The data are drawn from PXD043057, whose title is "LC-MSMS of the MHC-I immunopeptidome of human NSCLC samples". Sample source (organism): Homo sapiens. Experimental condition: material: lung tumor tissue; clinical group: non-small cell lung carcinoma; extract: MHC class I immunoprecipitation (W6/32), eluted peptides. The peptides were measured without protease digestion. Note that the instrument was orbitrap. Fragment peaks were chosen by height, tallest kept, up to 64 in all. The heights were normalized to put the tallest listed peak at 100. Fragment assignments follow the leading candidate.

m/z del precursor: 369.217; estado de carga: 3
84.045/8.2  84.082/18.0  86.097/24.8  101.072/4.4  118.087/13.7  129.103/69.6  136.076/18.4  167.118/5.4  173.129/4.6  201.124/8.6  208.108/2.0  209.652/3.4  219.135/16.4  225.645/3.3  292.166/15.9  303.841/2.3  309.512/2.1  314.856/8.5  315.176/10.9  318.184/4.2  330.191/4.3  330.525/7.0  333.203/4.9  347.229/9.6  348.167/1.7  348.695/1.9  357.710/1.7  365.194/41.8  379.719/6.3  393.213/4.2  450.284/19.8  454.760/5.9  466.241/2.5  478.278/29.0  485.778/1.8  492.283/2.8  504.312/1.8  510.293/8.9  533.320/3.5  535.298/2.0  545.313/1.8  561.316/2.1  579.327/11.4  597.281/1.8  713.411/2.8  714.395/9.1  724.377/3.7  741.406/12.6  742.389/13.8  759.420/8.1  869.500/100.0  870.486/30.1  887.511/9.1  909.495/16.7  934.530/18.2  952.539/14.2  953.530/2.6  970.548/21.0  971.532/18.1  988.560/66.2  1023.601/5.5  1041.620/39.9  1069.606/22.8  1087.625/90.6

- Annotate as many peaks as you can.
  118.087 (y1); 219.135 (y2); 347.229 (y3); 510.293 (y4); 759.420 (b6); 887.511 (b7); 988.560 (b8); 201.124 (y2-H2O); 492.283 (y4-H2O); 208.108 (b2-H2O); 365.194 (b3-NH3); 478.278 (b4-NH3); 579.327 (b5-NH3); 741.406 (b6-H2O); 742.389 (b6-NH3); 869.500 (b7-H2O); 870.486 (b7-NH3); 970.548 (b8-H2O); 971.532 (b8-NH3); 485.778 (b8-H2O^2+); 101.072 (a1); 292.166 (YK internal); 393.213 (TYK internal); 84.045 (imm. Q-NH3); 84.082 (imm. K-NH3); 86.097 (imm. L/I); 136.076 (imm. Y)

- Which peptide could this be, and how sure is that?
  QPRLTYKTV, 99%

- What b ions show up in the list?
  b6, b7 and b8.

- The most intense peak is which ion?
  The peak at m/z 869.500 is assigned to b7-H2O, which represents the first 7 residues (QPRLTYK), charge 1+ after loss of water.